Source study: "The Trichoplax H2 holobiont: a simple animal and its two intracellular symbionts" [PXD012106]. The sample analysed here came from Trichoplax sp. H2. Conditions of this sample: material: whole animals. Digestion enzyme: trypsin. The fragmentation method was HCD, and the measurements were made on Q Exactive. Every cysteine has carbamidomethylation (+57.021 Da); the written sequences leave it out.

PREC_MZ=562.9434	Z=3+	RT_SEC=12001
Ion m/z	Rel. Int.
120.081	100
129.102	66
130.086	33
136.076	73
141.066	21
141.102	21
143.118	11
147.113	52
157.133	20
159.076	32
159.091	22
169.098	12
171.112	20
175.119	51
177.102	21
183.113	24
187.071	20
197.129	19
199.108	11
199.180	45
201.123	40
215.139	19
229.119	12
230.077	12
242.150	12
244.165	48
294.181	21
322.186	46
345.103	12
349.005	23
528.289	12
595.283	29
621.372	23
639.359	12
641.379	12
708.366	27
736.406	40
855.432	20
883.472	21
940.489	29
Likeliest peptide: IDDNITENMIFHPK, 90%
Mods: none | Theoretical neutral mass: 1685.8083 Da | Precursor mass error: +0.0 ppm | Share of listed intensity explained: 34% | Measured neutral mass: 1685.808 Da
Assigned peaks:
y1 147.11
y2 244.17
y4 528.29
y5 641.38
b2 229.12
y1-H2O 129.10
y1-NH3 130.09
a2 201.12
internal DDN 345.10
immonium F 120.08